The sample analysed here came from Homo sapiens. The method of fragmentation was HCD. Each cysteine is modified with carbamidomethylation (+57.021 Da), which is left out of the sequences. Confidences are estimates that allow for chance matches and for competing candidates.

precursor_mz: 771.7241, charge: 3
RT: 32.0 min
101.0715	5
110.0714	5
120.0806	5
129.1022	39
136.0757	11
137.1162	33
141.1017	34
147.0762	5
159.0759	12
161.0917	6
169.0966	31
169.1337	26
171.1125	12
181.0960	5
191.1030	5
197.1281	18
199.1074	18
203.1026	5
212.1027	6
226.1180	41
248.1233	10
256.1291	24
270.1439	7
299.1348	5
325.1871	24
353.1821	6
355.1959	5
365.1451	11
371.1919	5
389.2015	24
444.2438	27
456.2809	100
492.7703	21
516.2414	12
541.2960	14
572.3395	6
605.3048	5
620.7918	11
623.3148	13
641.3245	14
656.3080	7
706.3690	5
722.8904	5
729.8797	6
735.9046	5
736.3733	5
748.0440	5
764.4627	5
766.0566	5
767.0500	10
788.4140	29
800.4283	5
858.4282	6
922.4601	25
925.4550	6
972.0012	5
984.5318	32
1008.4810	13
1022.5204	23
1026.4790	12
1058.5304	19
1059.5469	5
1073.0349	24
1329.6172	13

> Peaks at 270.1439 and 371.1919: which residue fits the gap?
Spacing 101.0480 -> threonine (T), residue mass 101.0477.

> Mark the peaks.
m/z 141.1017: a2
m/z 984.5318: y10
m/z 169.0966: b2
m/z 788.4140: y8
m/z 444.2438: y5
m/z 922.4601: y18++
m/z 1073.0349: y21++
m/z 1022.5204: y20++
m/z 492.7703: y10++
m/z 541.2960: internal PVSEK
m/z 1329.6172: b13
m/z 248.1233: y3
m/z 656.3080: b13-H2O++
m/z 270.1439: b3
m/z 572.3395: y6
m/z 161.0917: y2
m/z 353.1821: b4-H2O
m/z 371.1919: b4
m/z 748.0440: y22+++
m/z 355.1959: internal EKP

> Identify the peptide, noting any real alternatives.
APTTVEDRVGDSTPVSEKPVSAA (0.99)